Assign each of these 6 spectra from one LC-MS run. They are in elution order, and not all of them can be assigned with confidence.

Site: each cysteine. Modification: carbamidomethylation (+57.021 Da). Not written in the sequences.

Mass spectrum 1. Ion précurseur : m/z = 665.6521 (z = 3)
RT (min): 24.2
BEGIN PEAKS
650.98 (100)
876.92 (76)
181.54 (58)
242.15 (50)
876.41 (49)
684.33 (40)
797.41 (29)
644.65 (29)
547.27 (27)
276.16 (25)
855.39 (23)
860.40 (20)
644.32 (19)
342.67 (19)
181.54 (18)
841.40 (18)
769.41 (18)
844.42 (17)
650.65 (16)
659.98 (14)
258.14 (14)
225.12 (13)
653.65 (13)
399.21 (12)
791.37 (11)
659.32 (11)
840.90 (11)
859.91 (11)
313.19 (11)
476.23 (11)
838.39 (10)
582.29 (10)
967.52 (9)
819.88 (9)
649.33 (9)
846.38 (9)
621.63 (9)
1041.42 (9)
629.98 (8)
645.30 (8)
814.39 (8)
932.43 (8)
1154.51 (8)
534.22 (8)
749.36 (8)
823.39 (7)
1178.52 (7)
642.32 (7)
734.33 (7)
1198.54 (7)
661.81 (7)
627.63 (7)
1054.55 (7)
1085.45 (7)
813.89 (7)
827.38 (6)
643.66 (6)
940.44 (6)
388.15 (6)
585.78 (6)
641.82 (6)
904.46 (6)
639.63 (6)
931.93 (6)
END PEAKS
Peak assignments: y2 +EK 276.16, y4 +AE 476.23, y5 +A 547.27, y6 +H 684.33, y6(2+) 342.67, y7 +I 797.41, y7(2+) 399.21, y9 +GI 967.52, y10 +S 1054.55, b2 +LQ 242.15, b3 +A 313.19, b10 1085.45, b11 +I 1198.54, b16(2+) 860.40, y2-18 258.14, y17-18(2+) 932.43, b2-17 225.12, prec-64(3+) 644.32, prec-17(3+) 659.98, prec-64(3+) isotope 644.65
Best match: LQATLDM(ox)QSGIIHAAEEK with an aluminium ion in place of three protons (+23.958 Da); the site is not settled, probability 0.90
From protein: 26S proteasome non-ATPase regulatory subunit 11 (PSMD11, O00231)
Position in protein: 206-223

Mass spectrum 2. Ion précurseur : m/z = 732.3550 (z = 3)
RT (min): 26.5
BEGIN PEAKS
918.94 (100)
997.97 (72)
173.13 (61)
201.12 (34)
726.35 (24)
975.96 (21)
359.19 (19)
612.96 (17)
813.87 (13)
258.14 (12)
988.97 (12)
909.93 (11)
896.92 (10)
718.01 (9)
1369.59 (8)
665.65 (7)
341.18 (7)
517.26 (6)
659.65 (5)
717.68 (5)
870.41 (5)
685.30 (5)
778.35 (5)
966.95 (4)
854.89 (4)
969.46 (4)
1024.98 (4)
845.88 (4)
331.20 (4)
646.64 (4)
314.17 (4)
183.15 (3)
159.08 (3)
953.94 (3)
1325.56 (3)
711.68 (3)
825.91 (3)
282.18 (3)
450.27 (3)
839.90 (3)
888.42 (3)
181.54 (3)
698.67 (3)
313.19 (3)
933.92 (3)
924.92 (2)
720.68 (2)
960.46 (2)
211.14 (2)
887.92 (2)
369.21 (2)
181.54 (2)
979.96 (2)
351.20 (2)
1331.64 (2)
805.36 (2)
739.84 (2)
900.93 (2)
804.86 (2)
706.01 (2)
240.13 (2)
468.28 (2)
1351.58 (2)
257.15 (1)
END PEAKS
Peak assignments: y14 1369.59, y14(2+) 685.30, y16(2+) +SV 778.35, y17(2+) +A 813.87, y18(2+) +I 870.41, y19(2+) +P 918.94, y20(2+) +T 969.46, y20(3+) 646.64, y21(2+) +G 997.97, y21(3+) 665.65, y22(3+) +V 698.67, b2 +TV 201.12, b3 +G 258.14, b4 +T 359.19, y14-18 1351.58, y17-18(2+) 804.86, y19-18(2+) 909.93, y20-18(2+) 960.46, y21-18(2+) 988.97, b3-18 240.13, b4-18 341.18, a2 173.13, a4 331.20, prec-18(3+) 726.35, int(GT) 159.08, int(PI-28) 183.15, int(PI) 211.14, int(PIA) 282.18, int(GTPI) 369.21, int(PIASV) 468.28, y17-18(2+) isotope 805.36
Best match: TVGTPIASVPGSTNTGTVPGSEK plus a calcium ion in place of two protons (+37.947 Da), site not determined, probability 0.40; alternatively none of these, probability 0.60

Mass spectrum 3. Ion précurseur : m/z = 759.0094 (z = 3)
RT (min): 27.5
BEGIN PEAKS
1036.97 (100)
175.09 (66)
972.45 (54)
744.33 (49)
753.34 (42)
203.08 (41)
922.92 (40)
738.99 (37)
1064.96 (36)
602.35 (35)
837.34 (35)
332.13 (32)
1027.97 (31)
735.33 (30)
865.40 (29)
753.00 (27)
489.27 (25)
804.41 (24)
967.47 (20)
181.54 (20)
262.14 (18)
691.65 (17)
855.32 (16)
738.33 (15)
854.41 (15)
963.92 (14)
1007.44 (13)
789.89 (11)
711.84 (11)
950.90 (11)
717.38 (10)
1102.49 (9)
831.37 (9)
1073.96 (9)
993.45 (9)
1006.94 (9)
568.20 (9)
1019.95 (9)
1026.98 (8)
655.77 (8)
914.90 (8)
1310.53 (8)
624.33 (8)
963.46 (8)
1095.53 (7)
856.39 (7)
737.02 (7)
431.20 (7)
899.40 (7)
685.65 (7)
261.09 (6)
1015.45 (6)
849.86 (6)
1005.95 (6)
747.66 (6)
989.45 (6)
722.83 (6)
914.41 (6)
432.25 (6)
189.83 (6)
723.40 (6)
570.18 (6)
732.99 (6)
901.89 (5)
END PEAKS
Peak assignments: no ion series assigned
Best match: no confident match

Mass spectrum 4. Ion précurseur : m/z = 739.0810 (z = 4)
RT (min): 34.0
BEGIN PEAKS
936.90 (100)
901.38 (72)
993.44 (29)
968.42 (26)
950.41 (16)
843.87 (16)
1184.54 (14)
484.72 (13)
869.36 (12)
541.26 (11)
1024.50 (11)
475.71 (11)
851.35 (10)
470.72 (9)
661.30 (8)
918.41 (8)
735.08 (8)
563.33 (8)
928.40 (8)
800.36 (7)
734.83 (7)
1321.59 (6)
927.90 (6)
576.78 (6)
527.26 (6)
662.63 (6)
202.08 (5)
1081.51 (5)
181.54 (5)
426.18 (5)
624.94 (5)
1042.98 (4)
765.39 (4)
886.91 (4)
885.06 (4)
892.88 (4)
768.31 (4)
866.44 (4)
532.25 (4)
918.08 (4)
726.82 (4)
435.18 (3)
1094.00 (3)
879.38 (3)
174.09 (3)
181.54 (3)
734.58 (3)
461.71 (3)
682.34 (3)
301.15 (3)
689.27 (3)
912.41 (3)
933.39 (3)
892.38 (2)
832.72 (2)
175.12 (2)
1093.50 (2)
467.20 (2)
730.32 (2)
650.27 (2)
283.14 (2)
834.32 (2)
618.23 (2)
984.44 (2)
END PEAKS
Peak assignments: y1 +R 175.12, y4 +QFL 563.33, y6 +SD 765.39, y7 +T 866.44, y9 +GT 1024.50, y10 +C 1184.54, y11 +H 1321.59, y11(2+) 661.30, y12(2+) +M 726.82, y13(2+) +F 800.36, y14(2+) +S 843.87, y15(2+) +N(-nh3) 892.38, y16(2+) +A 927.90, y17(2+) +I 984.44, y23(3+) 885.06, y24(3+) +V 918.08, b2 +NS 202.08, b3 +V 301.15, b3-18 283.14, b7-18 768.31, b8-18 869.36, b8-18(2+) 435.18, b9-18 968.42, b9-18(2+) 484.72, b10-18 1081.51, b10-18(2+) 541.26, b11-18(2+) 576.78, a2 174.09, prec-18(4+) 734.58, prec-17(4+) 734.83, prec-17(4+) isotope 735.08, y15(2+) isotope 892.88, y24(3+) isotope 918.41, y16(2+) isotope 928.40
Best match: NSVCH(ox)TATVIAN(-nh3)SFMHCGTTSDQFLR, probability 0.40; alternatively none of these, probability 0.60

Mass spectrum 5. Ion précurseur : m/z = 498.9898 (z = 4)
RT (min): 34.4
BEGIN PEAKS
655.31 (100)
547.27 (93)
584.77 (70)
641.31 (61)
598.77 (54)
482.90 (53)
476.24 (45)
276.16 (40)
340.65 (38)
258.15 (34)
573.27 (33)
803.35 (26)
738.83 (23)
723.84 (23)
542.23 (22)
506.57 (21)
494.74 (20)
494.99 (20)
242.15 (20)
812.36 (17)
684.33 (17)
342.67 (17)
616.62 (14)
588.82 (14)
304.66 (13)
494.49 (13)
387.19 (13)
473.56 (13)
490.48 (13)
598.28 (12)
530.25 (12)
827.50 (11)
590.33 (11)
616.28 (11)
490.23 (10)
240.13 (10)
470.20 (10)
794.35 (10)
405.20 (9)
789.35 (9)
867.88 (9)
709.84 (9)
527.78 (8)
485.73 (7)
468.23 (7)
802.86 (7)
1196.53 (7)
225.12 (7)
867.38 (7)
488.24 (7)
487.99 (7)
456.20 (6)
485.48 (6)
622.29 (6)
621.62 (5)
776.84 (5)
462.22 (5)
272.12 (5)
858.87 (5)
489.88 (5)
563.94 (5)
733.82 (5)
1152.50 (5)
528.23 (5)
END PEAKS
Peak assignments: y2 +EK 276.16, y3 +E 405.20, y4 +A 476.24, y5 +A 547.27, y6 +H 684.33, y6(2+) 342.67, y10(2+) 527.78, y13(2+) +D(ca)MQ 733.82, b2 +LQ 242.15, b11 1196.53, b13(2+) +IH 723.84, y2-18 258.15, y3-18 387.19, b2-17 225.12, prec-18(4+) 494.49, prec-17(4+) 494.74, int(AAE) 272.12, prec-17(4+) isotope 494.99
Best match: LQATLDMQSGIIHAAEEK and a calcium ion in place of two protons (+37.947 Da), position not fixed by the fragments, probability 0.90
From protein: 26S proteasome non-ATPase regulatory subunit 11 (PSMD11, O00231)
Position in protein: 206-223

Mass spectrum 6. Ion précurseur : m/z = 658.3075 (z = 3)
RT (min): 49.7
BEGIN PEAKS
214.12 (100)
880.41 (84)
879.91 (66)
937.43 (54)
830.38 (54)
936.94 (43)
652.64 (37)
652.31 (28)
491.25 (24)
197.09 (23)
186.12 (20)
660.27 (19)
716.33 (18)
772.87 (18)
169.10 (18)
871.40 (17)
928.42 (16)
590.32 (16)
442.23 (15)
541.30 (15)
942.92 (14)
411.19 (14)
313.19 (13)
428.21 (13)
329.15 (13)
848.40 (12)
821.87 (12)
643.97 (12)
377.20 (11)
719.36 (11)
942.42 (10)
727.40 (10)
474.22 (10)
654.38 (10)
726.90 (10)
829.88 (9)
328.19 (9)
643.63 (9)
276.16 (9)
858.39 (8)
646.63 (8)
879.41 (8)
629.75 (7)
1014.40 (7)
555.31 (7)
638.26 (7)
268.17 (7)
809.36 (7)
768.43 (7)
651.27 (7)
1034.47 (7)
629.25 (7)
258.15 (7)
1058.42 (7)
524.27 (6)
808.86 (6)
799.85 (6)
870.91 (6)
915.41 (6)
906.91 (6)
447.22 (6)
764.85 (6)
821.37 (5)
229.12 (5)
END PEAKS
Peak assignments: y2 +EK 276.16, y3 +T 377.20, y4 +N 491.25, y5 +V 590.32, y6 +E 719.36, y7 +E 848.40, y9 +GE(al) 1058.42, y11(2+) +NF 660.27, y16(2+) 937.43, b2 +VN 214.12, b3 +V 313.19, b4 +D 428.21, b5 +I 541.30, b6 +I 654.38, b7 +N 768.43, y2-18 258.15, y4-17 474.22, y11-18(2+) 651.27, y14-18(2+) 821.87, y15-18(2+) 871.40, y16-18(2+) 928.42, b2-17 197.09, b4-17 411.19, b5-17 524.27, a2 186.12, prec-18(3+) 652.31, prec-17(3+) 652.64, int(DI) 229.12, int(VDI) 328.19, int(NVD) 329.15, int(NVDI) 442.23
Best match: VNVDIINFGEEEVNTEK + an aluminium ion in place of three protons (+23.958 Da) (site open), probability 0.90

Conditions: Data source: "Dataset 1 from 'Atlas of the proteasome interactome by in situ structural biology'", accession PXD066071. Organism: Homo sapiens. In situ photo-crosslinking (SDA, UV) of HCT116 cells with a tagged proteasome subunit, followed by pull-down and crosslinking mass spectrometry to map proteasome interactions. These runs are size-exclusion fractions of enriched crosslinked peptides from the 26S proteasome, measured with a BoxCar method. The proteins had been digested by trypsin. The peptides were measured on Orbitrap Eclipse.